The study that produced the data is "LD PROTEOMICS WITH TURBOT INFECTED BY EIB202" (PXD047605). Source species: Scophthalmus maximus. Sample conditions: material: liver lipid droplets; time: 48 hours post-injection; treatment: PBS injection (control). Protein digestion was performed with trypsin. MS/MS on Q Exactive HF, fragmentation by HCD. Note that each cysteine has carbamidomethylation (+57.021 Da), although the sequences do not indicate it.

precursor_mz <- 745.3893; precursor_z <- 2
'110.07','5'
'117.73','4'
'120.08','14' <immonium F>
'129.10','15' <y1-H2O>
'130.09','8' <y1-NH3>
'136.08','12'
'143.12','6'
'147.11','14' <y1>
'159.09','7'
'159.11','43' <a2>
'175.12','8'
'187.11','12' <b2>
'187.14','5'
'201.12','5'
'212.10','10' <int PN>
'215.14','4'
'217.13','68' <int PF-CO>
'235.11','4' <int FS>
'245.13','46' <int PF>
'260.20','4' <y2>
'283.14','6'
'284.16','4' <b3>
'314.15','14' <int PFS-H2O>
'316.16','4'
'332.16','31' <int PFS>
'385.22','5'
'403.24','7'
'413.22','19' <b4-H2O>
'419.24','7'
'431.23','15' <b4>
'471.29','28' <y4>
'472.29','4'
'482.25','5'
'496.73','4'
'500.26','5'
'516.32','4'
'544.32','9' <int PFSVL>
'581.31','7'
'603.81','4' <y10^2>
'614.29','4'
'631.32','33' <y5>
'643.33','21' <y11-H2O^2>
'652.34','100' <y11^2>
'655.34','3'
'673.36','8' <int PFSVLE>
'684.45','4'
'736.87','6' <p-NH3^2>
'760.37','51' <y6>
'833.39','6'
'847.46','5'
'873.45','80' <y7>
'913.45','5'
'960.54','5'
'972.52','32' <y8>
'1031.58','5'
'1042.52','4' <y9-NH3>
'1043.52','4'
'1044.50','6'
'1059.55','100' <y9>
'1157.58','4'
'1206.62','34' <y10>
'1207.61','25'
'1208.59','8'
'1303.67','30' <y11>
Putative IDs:
1. SVPFSVLECPNIK [0.99]
Modifications: only the fixed ones; Monoisotopic mass: 1488.7647 Da; Explained intensity: 81%; Bonds covered: 10 of 12; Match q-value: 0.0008; Observed mass: 1488.764 Da